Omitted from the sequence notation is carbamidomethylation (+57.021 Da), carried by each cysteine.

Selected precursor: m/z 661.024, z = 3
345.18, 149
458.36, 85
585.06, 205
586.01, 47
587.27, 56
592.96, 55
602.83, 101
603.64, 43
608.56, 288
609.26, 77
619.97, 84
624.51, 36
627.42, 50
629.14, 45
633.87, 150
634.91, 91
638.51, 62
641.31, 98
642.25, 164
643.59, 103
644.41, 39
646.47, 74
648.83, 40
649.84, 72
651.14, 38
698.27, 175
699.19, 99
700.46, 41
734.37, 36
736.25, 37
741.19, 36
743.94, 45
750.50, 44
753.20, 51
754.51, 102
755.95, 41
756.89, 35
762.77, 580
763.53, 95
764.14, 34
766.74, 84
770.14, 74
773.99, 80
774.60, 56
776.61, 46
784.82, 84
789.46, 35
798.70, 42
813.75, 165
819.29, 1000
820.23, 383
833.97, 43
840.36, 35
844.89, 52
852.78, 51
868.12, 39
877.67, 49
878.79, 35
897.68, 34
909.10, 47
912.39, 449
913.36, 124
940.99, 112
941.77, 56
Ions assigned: 585.06: y11^2, 641.31: y12^2 +L, 698.27: y13^2 +I, 762.77: y14^2 +E, 819.29: y15^2 +I, 912.39: y16^2 +W, 940.99: y17^2 +G, 345.18: b3 +TGW, 458.36: b4 +I, 587.27: b5 +E, 700.46: b6 +I, 608.56: y16^3 or y5-NH3
Plausible peptides:
1. TGWIEILGAGMINEHVLK, 0.99
PTMs: none | Chemical formula: C90H145N23O25S | Explained intensity: 47% | Source protein: Phenylalanine--tRNA ligase alpha subunit (pheS, Q6MT17) | Location: 283-300 | Observed mass: 1980.050 Da

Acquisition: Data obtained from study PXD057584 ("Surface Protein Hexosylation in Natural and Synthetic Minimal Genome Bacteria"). The study's record names Mycoplasmoides genitalium G37 and Mycoplasma mycoides subsp. capri str. GM12. The study tests whether the surface protein hexosylation system, which uses hexoses cleaved from exogenous oligosaccharides, is conserved in minimal-genome mycoplasmas, including the synthetic minimal bacterium JCVI-Syn3A. Membrane-enriched proteins were digested and analysed by LC-MS/MS to find hexosylated peptides and sites. The sample: strain: JCVI-Syn3A; material: membrane-enriched cell fraction; genotype: synthetic minimal genome; medium: SP4 medium with 3 mg/mL maltose; time: stationary phase; extract: trypsin/Lys-C digest, C18 cleanup. The proteins underwent trypsin digestion. Acquisition instrument: LTQ Orbitrap Velos Pro. Expect fragment mass errors of up to 0.5 m/z.